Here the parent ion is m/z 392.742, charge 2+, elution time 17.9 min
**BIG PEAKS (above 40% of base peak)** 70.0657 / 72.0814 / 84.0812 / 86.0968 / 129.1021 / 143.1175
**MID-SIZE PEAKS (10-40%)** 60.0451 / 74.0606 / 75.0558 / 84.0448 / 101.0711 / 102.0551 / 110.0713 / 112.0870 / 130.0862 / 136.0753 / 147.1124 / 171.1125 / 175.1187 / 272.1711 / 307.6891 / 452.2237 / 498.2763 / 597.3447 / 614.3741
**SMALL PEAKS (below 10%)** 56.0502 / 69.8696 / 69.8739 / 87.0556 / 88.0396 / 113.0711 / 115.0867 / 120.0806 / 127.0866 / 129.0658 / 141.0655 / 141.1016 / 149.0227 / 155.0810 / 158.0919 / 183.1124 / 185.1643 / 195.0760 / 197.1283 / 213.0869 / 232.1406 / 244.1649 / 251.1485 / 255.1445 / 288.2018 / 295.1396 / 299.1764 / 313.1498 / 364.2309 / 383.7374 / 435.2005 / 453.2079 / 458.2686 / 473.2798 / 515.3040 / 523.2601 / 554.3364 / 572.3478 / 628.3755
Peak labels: y1 +R at 175.1187 | y2 +P at 272.1711 | y4 +SR at 515.3040 | y5 +V at 614.3741 | y5^2 at 307.6891 | y6^2 +I at 364.2309 | b2 +GI at 171.1125 | y1-NH3 at 158.0919 | y2-NH3 at 255.1445 | y4-NH3 at 498.2763 | y5-NH3 at 597.3447 | y5-NH3^2 at 299.1764 | a2 at 143.1175 | prec-H2O^2 at 383.7374 | imm. S at 60.0451 | imm. P at 70.0657 | imm. V at 72.0814 | imm. L/I at 86.0968 | imm. R-NH3 at 112.0870
Peptide candidates:
* GIVSRPR (confidence 99%)
Mods: none | Monoisotopic mass: 783.4715 Da | Intensity explained: 55% | Bonds covered: 5 of 6 | Protein match: Uridine 5'-monophosphate synthase (UMPS, P11172) | Neutral mass: 783.469 Da

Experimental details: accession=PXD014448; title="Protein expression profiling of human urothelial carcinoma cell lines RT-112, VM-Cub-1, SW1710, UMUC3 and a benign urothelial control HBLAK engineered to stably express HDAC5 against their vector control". Sampled organism(s): Homo sapiens. Sample conditions: strain: UM-UC-3; material: cultured cells; genotype: HDAC5 overexpression (lentiviral); health: urothelial carcinoma; medium: DMEM GlutaMAX with 10% fetal calf serum. Proteolysis: trypsin. The spectra come from Q Exactive, and fragmentation was by HCD.